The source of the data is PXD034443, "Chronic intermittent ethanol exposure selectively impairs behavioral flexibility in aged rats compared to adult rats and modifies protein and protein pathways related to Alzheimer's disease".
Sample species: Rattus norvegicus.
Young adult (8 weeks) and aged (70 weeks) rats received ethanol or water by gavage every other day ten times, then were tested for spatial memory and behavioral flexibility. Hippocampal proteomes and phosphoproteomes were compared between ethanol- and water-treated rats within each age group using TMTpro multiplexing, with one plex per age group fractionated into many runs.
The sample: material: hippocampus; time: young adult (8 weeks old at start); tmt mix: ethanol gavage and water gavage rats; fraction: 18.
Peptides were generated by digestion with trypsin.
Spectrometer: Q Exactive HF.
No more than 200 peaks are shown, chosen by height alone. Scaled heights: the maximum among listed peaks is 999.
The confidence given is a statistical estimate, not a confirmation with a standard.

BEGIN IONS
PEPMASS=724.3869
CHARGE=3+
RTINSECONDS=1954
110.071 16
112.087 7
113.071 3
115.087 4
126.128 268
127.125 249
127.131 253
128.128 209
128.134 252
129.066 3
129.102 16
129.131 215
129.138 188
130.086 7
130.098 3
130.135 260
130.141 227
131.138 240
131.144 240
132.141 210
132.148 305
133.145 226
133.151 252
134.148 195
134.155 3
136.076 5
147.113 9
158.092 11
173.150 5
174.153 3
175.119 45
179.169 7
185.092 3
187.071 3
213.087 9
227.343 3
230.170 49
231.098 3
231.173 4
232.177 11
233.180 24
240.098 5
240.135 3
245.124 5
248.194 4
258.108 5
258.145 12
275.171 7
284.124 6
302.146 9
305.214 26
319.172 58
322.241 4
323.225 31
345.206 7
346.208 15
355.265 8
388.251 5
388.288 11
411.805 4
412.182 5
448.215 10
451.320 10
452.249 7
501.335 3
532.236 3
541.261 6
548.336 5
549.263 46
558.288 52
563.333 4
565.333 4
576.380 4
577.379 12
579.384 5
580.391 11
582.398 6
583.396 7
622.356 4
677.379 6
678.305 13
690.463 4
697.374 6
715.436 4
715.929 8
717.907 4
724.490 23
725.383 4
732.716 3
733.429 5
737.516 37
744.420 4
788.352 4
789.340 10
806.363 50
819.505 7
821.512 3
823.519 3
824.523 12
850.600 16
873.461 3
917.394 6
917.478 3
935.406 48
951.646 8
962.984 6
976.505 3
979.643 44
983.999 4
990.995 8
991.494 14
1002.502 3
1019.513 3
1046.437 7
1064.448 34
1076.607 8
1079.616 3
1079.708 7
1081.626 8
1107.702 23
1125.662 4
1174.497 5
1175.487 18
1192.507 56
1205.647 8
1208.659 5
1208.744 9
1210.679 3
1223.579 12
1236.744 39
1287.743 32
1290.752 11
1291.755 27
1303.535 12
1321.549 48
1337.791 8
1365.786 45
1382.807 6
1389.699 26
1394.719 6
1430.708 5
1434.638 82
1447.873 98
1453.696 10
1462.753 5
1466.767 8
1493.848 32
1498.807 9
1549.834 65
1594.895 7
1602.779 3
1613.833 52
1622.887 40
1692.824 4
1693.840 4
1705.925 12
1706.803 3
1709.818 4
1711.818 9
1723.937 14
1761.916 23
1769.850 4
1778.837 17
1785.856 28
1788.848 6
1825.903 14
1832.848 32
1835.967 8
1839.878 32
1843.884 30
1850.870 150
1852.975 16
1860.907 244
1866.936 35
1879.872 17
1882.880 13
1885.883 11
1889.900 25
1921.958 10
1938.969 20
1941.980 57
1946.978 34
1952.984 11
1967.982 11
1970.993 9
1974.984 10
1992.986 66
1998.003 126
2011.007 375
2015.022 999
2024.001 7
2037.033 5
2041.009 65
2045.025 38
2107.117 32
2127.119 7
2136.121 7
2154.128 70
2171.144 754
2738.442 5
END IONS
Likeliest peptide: [TMTpro]-K[TMTpro]LEQEEQETEGSR - 0.99
Mods: a TMTpro tag on the N-terminus and a TMTpro tag on K1
Molecular formula: C78[13C]14H153N21[15N]4O34
Calculated mass: 2170.1363 Da
From protein: Calcitonin gene-related peptide 2 (Calcb, P10093)
Species: Rattus norvegicus
Precursor neutral mass: 2170.139 Da
Residues whose order the peaks leave open: G11-S12
Annotation: immonium R-NH3 = 112.087, tag reporter = 126.128, tag reporter = 127.125, tag reporter = 127.131, tag reporter = 128.128, tag reporter = 128.134, tag reporter = 129.131, tag reporter = 129.138, tag reporter = 130.135, tag reporter = 130.141, tag reporter = 131.138, tag reporter = 131.144, tag reporter = 132.141, tag reporter = 132.148, tag reporter = 133.145, tag reporter = 133.151, tag reporter = 134.148, tag reporter = 134.155, y1-NH3 = 158.092, y1 = 175.119, y2-NH3 = 245.124, y3-NH3 = 302.146, whole tag = 305.214, y3 = 319.172, y4 = 448.215, y5-NH3 = 532.236, y5 = 549.263, y6 = 678.305, b1 = 737.516, y7-H2O = 788.352, y7-NH3 = 789.340, y7 = 806.363, b2 = 850.600, y8-H2O = 917.394, y8 = 935.406, a3 = 951.646, b3 = 979.643, y9-H2O = 1046.437, y9 = 1064.448, a4 = 1079.708, b4 = 1107.702, y10-H2O = 1174.497, y10-NH3 = 1175.487, y10 = 1192.507, a5 = 1208.744, b5 = 1236.744, y11-H2O = 1303.535, y11 = 1321.549, a6 = 1337.791, b6 = 1365.786, y12 = 1434.638, b7 = 1493.848, a8 = 1594.895, b8 = 1622.887, b9-H2O = 1705.925, b9 = 1723.937, b10-NH3 = 1835.967, b10 = 1852.975, precursor = 2171.144